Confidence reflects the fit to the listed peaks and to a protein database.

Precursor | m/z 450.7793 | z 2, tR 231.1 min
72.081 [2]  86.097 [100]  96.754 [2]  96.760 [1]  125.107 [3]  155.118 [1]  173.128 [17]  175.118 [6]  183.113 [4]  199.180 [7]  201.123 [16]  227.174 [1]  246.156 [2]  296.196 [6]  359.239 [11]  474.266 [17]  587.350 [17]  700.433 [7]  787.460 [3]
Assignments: 175.118 -> y1 +R; 246.156 -> y2 +A; 359.239 -> y3 +I; 474.266 -> y4 +D; 587.350 -> y5 +L; 700.433 -> y6 +L; 787.460 -> y7 +S; 201.123 -> b2 +LS; 183.113 -> b2-H2O; 296.196 -> b3-H2O; 173.128 -> a2; 199.180 -> internal-LL-CO; 227.174 -> internal-LL; 86.097 -> imm L/I
Leading candidate: LSLLDIAR - near certain, 99%
Matched intensity: 96%
Bond coverage: 7 of 7
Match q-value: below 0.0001
Protein match: Branched-chain-amino-acid aminotransferase (TRIADDRAFT_61621, B3SBH7)
Observed mass: 899.544 Da
Order not fixed by the main ion series: none

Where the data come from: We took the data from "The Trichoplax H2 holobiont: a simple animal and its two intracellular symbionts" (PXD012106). The sample was prepared from Trichoplax sp. H2. Sample conditions: material: whole animals. Protein cleavage by trypsin. The measurements used Q Exactive as the mass spectrometer and HCD for fragmentation.